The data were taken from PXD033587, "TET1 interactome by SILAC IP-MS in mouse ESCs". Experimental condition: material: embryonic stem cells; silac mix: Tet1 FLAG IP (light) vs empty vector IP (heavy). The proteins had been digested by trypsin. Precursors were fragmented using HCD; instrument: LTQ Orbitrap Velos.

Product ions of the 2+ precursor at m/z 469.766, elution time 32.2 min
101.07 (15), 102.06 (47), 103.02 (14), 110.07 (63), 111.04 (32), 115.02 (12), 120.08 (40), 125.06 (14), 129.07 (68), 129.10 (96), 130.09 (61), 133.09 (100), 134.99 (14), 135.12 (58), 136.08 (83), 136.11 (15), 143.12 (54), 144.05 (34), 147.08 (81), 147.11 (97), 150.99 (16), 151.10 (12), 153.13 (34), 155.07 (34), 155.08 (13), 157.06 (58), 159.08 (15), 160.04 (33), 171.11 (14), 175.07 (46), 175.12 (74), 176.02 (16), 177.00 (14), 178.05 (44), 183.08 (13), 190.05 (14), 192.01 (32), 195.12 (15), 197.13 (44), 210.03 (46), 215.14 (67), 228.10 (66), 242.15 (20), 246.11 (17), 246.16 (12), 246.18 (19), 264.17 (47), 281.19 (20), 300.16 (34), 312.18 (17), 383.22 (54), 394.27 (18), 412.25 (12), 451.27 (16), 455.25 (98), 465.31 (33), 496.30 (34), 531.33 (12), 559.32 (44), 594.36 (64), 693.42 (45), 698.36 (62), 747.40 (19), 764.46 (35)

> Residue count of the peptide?
9 residues.

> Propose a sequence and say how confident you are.
- SSAVEALQK(+6) [0.99]

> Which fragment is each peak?
101.07 imm Q, 102.06 imm E, 135.12 y1-H2O, 136.11 y1-NH3, 147.08 a2, 153.13 y1, 157.06 b2-H2O, 175.07 b2, 228.10 b3-H2O, 246.11 b3, 264.17 y2-NH3, 281.19 y2, 300.16 int. AVE, 394.27 y3, 465.31 y4, 594.36 y5, 693.42 y6, 764.46 y7

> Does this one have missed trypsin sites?
No site was missed.

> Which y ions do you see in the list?
y1, y2, y3, y4, y5, y6 and y7.

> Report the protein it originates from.
PWWP domain-containing DNA repair factor 3A (Pwwp3a, Q6DID5), residues 53 to 61.